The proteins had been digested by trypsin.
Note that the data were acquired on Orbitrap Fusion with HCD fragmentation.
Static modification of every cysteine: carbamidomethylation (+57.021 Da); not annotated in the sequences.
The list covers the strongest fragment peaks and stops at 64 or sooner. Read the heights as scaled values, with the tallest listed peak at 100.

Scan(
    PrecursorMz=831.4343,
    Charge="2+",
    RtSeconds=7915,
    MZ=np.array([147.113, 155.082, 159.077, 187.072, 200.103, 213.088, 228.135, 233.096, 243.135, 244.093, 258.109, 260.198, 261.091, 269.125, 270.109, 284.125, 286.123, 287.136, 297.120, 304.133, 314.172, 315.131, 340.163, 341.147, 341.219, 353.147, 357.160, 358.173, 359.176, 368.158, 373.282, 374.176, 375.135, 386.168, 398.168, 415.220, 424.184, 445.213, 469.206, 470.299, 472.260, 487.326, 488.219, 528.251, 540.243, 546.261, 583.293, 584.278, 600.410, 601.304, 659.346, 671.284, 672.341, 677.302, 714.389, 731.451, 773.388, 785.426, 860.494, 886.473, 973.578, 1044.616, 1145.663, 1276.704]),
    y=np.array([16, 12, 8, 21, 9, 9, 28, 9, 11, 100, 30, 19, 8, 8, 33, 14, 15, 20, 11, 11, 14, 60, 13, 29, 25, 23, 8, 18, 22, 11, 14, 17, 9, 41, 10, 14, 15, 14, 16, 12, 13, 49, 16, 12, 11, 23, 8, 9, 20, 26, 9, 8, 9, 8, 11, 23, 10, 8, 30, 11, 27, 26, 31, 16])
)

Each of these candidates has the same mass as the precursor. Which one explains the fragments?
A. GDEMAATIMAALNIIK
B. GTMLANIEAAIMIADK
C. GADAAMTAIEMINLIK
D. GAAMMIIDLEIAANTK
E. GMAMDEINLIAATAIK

Selected: C, GADAAMTAIEMINLIK. b and y ion matches: 5 for A, 2 for B, 14 for C, 2 for D and 2 for E.

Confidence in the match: near certain
Identified fragments: 147.113 -> y(1), 260.198 -> y(2), 373.282 -> y(3), 487.326 -> y(4), 600.410 -> y(5), 731.451 -> y(6), 860.494 -> y(7), 973.578 -> y(8), 1044.616 -> y(9), 1145.663 -> y(10), 1276.704 -> y(11), 244.093 -> b(3), 315.131 -> b(4), 386.168 -> b(5), 470.299 -> y(4)-NH3, 297.120 -> b(4)-H2O, 368.158 -> b(5)-H2O, 671.284 -> b(8)-H2O, 287.136 -> a(4), 358.173 -> a(5), 159.077 -> internal AD-CO, 187.072 -> internal AD, 228.135 -> internal IN, 233.096 -> internal MT, 243.135 -> internal IE, 258.109 -> internal ADA, 261.091 -> internal EM, 286.123 -> internal AMT-H2O, 304.133 -> internal AMT, 314.172 -> internal AIE, 341.219 -> internal INL, 359.176 -> internal MIN, 374.176 -> internal IEM, 415.220 -> internal TAIE, 445.213 -> internal AIEM, 472.260 -> internal MINL, 488.219 -> internal EMIN